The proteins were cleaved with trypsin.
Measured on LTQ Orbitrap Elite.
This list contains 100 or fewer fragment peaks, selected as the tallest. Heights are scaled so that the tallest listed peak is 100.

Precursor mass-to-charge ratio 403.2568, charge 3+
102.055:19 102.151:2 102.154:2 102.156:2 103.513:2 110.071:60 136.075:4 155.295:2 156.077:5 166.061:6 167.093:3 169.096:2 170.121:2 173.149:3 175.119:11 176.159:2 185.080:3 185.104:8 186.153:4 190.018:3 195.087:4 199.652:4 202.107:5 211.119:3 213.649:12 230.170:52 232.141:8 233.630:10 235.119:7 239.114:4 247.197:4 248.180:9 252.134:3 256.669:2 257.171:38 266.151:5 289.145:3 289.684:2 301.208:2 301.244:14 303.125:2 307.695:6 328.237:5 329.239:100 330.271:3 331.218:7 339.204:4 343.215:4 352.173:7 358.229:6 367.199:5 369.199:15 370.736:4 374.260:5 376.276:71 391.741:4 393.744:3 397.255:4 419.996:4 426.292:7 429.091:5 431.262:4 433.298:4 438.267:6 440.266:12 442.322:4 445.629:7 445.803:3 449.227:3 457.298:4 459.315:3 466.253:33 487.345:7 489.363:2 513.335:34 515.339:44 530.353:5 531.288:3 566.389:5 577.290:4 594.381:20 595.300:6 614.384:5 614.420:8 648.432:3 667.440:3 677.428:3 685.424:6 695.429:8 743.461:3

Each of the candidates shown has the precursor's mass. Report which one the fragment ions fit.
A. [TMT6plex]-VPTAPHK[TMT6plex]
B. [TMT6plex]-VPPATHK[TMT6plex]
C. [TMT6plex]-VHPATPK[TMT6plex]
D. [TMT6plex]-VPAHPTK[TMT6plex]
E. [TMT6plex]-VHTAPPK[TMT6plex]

The answer is B. Matches among the b and y ions: 8 for A, 13 for B, 3 for C, 5 for D and 3 for E.

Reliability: near certain
Marked peaks: 376.276 y1; 513.335 y2; 257.171 y2 2+; 614.384 y3; 307.695 y3 2+; 685.424 y4; 343.215 y4 2+; 391.741 y5 2+; 440.266 y6 2+; 329.239 b1; 426.292 b2; 594.381 b4; 695.429 b5; 431.262 y6-H2O 2+; 301.244 a1; 566.389 a4; 397.255 precursor-H2O 3+; 169.096 internal PA; 211.119 internal TH-CO; 239.114 internal TH; 266.151 internal PPA; 367.199 internal PPAT; 110.071 imm(H); 230.170 tag ion